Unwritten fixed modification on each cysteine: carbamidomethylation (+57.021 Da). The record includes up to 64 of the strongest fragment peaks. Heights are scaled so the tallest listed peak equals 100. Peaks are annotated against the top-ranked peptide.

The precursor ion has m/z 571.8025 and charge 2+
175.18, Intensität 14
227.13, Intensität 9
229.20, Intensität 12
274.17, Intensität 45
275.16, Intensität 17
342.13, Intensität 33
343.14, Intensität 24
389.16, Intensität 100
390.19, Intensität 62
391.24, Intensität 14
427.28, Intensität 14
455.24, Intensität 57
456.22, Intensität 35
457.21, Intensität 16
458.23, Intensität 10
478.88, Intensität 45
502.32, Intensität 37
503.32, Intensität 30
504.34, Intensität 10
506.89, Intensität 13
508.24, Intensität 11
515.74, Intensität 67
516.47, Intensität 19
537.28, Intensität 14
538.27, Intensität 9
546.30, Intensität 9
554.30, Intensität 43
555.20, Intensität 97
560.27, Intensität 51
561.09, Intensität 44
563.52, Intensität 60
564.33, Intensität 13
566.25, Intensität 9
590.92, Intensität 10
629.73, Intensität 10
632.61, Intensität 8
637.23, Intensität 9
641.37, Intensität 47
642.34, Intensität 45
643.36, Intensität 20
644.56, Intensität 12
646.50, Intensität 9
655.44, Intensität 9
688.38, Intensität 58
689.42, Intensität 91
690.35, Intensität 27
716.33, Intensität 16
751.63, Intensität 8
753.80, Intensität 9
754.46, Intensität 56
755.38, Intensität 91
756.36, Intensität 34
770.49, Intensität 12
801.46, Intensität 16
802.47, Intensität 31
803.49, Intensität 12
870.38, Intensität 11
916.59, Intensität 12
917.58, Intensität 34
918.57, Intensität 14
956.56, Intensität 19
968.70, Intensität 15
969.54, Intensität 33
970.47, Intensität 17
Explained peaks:
  175.18 y1+ +R
  274.17 y2+ +V
  389.16 y3+ +D
  502.32 y4+ +L
  688.38 y6+ +DA
  801.46 y7+ +L
  916.59 y8+ +D
  515.74 y9++ +L
  227.13 b2+ +(+42.01)-AL
  342.13 b3+ +D
  455.24 b4+ +L
  641.37 b6+ +DA
  754.46 b7+ +L
  427.28 a4+
Suggested sequence: (+42.01)-ALDLDALDVR
Chance of being right: 99%
Mods: acetylation on the N-terminus; Chemical formula: C49H83N13O18; Precursor mass error: -6.5 ppm; Backbone bonds with an ion: 8 of 9; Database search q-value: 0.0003; Protein's organism: Chlamydomonas reinhardtii; Order not fixed by the main ion series: D5-A6

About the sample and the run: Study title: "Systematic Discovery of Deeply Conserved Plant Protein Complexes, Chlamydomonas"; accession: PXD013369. Sample: Chlamydomonas reinhardtii. Conditions of this sample: run type: fraction series; strain: UTEX 2337 (cell wall-less); material: whole cells; extract: nuclear extract (CelLytic PN kit); method: size exclusion fractionation (BioSep-SEC-s4000), Orbitrap Fusion; fraction: 34. Digestion of the proteins employed trypsin. Fragment m/z values are accurate only to about 0.5.